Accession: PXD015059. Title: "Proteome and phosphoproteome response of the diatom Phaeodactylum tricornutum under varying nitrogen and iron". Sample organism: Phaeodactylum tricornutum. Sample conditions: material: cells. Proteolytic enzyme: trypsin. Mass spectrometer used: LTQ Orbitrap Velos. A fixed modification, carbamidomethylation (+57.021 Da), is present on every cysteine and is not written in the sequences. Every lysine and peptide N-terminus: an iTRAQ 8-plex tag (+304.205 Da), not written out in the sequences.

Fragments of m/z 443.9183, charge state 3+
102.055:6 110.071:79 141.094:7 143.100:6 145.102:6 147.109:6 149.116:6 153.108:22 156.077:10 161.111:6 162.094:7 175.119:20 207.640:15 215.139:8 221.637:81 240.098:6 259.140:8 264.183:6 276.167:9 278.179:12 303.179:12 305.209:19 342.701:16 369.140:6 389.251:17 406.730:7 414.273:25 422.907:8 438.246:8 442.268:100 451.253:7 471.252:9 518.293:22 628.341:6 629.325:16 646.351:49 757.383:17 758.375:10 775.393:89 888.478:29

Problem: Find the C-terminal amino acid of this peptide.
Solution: Arginine (R)

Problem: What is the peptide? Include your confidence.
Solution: HIEQELTR (99%)

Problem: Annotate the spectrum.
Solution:
immonium E	102.055
immonium H	110.071
y1	175.119
internal-LT	215.139
b1^2+	221.637
y2-NH3	259.140
y2	276.167
b2^2+	278.179
b3^2+	342.701
y3	389.251
b4^2+	406.730
a1	414.273
precursor-NH3^3+	438.246
b1	442.268
b5^2+	471.252
y4	518.293
y5-H2O	628.341
y5-NH3	629.325
y5	646.351
y6-H2O	757.383
y6-NH3	758.375
y6	775.393
y7	888.478